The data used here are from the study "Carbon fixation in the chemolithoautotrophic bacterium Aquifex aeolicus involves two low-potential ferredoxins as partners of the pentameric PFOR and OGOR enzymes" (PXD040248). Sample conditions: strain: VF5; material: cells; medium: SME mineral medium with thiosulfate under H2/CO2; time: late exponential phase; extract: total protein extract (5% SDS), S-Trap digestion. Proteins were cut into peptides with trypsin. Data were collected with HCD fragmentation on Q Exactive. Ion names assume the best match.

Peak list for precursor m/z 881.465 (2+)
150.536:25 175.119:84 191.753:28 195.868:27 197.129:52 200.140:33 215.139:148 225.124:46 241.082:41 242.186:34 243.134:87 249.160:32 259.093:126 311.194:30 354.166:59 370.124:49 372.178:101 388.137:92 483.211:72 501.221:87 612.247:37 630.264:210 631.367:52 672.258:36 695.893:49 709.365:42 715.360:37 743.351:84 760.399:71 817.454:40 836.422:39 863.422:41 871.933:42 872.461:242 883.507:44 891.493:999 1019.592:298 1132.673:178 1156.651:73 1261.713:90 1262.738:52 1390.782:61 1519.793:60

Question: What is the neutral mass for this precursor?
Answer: 1760.915 Da, i.e. (m/z − 1.00728) × 2.

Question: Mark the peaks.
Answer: y7 = 891.493, y8 = 1019.592, p-H2O²⁺ = 872.461, b5 = 630.264, y9 = 1132.673, a2 = 215.139, internal EE = 259.093, b3 = 372.178, internal EEE = 388.137, y10 = 1261.713, b4 = 501.221, b2 = 243.134, b6 = 743.351, y1 = 175.119, b4-H2O = 483.211, y12²⁺ = 760.399, y11 = 1390.782, y12 = 1519.793, b3-H2O = 354.166, y5 = 631.367, y11²⁺ = 695.893, internal EEE-H2O = 370.124, b2-H2O = 225.124, internal EE-H2O = 241.082, b5-H2O = 612.247, internal LK = 242.186

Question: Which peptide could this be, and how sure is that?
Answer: EIEEELKPYTEILR (99%)

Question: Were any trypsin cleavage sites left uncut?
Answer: No site was missed.

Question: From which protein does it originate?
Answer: Uncharacterized protein (aq_1562, O67510), residues 432 to 445.

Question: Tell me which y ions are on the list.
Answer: y1, y5, y7, y8, y9, y10, y11 and y12.

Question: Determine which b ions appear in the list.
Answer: b2, b3, b4, b5 and b6.